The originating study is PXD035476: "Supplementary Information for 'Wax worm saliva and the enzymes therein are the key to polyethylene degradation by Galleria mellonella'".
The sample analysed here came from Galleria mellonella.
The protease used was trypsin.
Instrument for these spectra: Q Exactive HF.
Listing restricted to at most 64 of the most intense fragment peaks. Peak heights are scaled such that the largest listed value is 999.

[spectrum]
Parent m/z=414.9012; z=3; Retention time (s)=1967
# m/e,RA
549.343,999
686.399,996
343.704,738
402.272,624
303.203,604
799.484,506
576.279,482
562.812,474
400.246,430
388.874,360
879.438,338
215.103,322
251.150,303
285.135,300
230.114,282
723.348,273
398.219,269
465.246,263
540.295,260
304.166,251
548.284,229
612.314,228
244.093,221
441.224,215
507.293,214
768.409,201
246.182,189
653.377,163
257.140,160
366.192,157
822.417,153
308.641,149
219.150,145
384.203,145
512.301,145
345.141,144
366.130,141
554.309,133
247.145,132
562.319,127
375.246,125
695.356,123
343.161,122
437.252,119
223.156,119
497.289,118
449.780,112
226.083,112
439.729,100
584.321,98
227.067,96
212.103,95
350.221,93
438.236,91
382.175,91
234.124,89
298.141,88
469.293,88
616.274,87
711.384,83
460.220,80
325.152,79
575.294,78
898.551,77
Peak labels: 246.182 -> y2 +VK | 303.203 -> y3 +G | 402.272 -> y4 +V | 549.343 -> y5 +F | 686.399 -> y6 +H | 343.704 -> y6 2+ | 799.484 -> y7 +L | 400.246 -> y7 2+ | 898.551 -> y8 +V | 449.780 -> y8 2+ | 507.293 -> y9 2+ +D | 230.114 -> b2 +TQ | 345.141 -> b3 +D | 562.319 -> y10-H2O 2+ | 562.812 -> y10-NH3 2+ | 212.103 -> b2-H2O | 215.103 -> int. DV | 219.150 -> int. FV-CO | 223.156 -> int. LH-CO | 244.093 -> int. QD | 247.145 -> int. FV | 251.150 -> int. LH | 257.140 -> int. HF-CO | 285.135 -> int. HF | 304.166 -> int. FVG | 343.161 -> int. QDV | 350.221 -> int. VLH | 384.203 -> int. HFV | 398.219 -> int. LHF | 441.224 -> int. HFVG | 465.246 -> int. DVLH | 497.289 -> int. VLHF
Matches:
1. TQDVLHFVGVK [almost certain, 99%]
Chemical formula: C57H91N15O16 | Explained intensity: 66% | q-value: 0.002 | Source protein: Arylphorin-like (LOC113516215, A0ABM3N0F0) | Protein's organism: Galleria mellonella | Observed mass: 1241.682 Da | Specificity: one end was not made by the enzyme | Order taken from the database: T1-Q2, V10-K11